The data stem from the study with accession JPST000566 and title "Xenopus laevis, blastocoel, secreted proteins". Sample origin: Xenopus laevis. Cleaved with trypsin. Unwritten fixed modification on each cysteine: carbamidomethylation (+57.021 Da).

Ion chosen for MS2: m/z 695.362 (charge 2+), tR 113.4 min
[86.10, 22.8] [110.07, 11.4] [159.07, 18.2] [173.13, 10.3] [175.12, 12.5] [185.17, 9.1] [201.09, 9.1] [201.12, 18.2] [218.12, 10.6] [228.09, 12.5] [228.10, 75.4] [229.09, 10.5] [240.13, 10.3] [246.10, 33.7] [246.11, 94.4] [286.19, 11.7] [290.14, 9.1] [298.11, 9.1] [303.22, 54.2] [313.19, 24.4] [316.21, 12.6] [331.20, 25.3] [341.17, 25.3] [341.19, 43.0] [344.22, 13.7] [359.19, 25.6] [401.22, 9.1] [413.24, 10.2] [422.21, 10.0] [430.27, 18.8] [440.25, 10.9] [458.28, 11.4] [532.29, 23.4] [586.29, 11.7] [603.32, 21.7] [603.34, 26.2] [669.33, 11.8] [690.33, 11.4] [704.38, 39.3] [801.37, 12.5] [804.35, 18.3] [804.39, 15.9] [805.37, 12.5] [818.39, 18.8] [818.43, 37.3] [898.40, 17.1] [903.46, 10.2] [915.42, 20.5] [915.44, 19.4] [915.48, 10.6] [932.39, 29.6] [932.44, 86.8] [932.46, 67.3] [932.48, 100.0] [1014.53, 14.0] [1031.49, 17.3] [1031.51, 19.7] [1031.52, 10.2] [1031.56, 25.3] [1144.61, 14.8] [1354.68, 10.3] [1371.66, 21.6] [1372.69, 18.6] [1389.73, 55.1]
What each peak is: -
Ranking: unknown
Observed mass: 1388.709 Da